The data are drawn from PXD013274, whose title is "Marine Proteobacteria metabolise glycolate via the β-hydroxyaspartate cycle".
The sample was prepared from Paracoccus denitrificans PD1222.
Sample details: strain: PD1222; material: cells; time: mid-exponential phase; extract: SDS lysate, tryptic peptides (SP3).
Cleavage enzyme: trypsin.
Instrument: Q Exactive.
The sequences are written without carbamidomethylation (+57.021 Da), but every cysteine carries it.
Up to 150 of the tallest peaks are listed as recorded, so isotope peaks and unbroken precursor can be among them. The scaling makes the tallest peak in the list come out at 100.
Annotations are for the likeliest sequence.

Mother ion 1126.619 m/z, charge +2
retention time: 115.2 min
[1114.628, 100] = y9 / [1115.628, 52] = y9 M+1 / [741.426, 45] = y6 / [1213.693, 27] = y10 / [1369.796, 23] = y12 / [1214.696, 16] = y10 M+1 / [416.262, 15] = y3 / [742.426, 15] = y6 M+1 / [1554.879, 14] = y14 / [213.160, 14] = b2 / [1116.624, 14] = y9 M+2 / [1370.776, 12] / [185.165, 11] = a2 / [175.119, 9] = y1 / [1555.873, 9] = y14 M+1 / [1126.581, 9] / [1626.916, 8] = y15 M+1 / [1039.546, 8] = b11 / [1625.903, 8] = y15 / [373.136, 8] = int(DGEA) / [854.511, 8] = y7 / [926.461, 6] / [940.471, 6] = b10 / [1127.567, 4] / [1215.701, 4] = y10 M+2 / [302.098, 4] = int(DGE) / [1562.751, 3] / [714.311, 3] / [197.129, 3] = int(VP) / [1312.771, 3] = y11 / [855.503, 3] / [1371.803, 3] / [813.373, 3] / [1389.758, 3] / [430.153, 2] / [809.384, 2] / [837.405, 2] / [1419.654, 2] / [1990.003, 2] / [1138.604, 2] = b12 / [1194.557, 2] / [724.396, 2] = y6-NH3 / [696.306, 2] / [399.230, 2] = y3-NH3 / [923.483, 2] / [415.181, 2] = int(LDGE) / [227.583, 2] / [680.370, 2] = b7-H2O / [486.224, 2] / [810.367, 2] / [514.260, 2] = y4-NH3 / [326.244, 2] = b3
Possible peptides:
  VILDGEAGQGVVPYLPLDQLR | very high
Modifications: none
Elemental formula: C102H166N26O31
Theoretical neutral mass: 2251.2212 Da
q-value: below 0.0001
Stretches of unproven order: V1-I2, D4-E6, G8-Q9, P13-Y14, P16-D18, Q19-L20